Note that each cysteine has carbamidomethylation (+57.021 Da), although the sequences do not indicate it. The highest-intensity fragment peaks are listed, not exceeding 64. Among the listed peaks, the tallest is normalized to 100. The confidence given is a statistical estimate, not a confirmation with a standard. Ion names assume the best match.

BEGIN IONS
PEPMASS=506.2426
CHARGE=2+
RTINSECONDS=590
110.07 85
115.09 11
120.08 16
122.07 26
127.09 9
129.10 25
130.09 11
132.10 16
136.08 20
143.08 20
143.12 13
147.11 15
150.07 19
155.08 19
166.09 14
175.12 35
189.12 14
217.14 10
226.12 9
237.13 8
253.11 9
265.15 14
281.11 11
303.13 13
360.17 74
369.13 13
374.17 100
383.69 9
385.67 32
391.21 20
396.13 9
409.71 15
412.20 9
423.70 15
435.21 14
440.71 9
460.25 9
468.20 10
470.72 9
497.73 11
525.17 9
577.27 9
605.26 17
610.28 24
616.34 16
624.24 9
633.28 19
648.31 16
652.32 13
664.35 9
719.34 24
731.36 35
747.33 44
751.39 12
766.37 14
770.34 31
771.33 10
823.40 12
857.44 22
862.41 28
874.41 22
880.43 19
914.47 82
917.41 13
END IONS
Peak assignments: 166.09 y1 +F, 265.15 y2 +V, 237.13 y4++ +AH, 633.28 y5 +C, 770.34 y6 +H, 385.67 y6++, 435.21 y7++ +V, 470.72 y8++ +A, 143.08 b2 +AA, 610.28 b6, 747.33 b7 +H, 374.17 b7++, 423.70 b8++ +V, 115.09 a2, 719.34 a7, 497.73 parent-NH3++, 369.13 int(HCA), 468.20 int(AVHC), 110.07 H immonium, 120.08 F immonium
Rank 1: AAVHCAHVF, probability 99%
Mods: only the fixed ones
Error: -4.9 ppm
Matched intensity: 39%
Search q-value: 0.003
Neutral mass: 1010.471 Da
Termini: one end was not made by the enzyme

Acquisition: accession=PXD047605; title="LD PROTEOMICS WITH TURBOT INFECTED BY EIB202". The material is from Scophthalmus maximus. The sample: material: liver lipid droplets; time: 48 hours post-injection; treatment: PBS injection (control). The proteins had been digested by trypsin. Fragmentation by HCD; spectra measured on Q Exactive HF.